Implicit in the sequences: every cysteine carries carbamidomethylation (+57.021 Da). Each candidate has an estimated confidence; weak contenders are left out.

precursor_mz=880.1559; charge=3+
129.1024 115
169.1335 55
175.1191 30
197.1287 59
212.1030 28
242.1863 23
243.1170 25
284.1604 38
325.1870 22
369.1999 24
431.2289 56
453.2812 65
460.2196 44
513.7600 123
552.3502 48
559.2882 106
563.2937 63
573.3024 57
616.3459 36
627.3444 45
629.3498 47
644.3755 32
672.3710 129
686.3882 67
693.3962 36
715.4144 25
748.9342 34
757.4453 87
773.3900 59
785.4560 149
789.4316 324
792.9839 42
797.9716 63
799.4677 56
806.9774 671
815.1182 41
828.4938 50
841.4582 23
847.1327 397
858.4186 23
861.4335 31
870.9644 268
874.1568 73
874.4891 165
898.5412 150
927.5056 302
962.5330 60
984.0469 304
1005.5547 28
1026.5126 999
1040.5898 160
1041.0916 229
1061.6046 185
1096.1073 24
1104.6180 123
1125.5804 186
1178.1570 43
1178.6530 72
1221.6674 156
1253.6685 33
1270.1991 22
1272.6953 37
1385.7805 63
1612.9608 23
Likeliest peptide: VPSFQLILYPNLKVPANDFIGHR 99%
Formula: C125H192N32O31 | Calculated mass: 2637.4431 Da | Error: +1.0 ppm | Backbone bonds with an ion: 17 of 22 | Measured neutral mass: 2637.446 Da
Marked peaks:
169.1335 → a2
175.1191 → y1
197.1287 → b2
212.1030 → int PN
242.1863 → int LK
284.1604 → b3
325.1870 → int PNL
369.1999 → y3
431.2289 → b4
453.2812 → int PNLK
460.2196 → int PSFQ
513.7600 → y9++
552.3502 → int PNLKV
559.2882 → b5
563.2937 → y10++
573.3024 → int PSFQL
627.3444 → y11++
629.3498 → y5
644.3755 → a6
672.3710 → b6
686.3882 → int PSFQLI
748.9342 → b13-NH3++
757.4453 → b13++
785.4560 → b7
789.4316 → y14++
797.9716 → b14-H2O++
806.9774 → b14++
847.1327 → y22+++
858.4186 → y7
870.9644 → y15++
874.1568 → prec-H2O+++
874.4891 → prec-H2O+++ 13C
898.5412 → b8
927.5056 → y16++
984.0469 → y17++
1005.5547 → b18++
1026.5126 → y9
1040.5898 → y18++
1041.0916 → y18++ 13C
1061.6046 → b9
1096.1073 → y19-NH3++
1104.6180 → y19++
1125.5804 → y10
1178.1570 → y20++
1178.6530 → y20++ 13C
1221.6674 → y21++
1253.6685 → y11
1270.1991 → y22++
1272.6953 → b11
1385.7805 → b12
1612.9608 → b14

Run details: Experimental condition: run type: standard. Fragmentation method: HCD. The peptides are synthetic standards.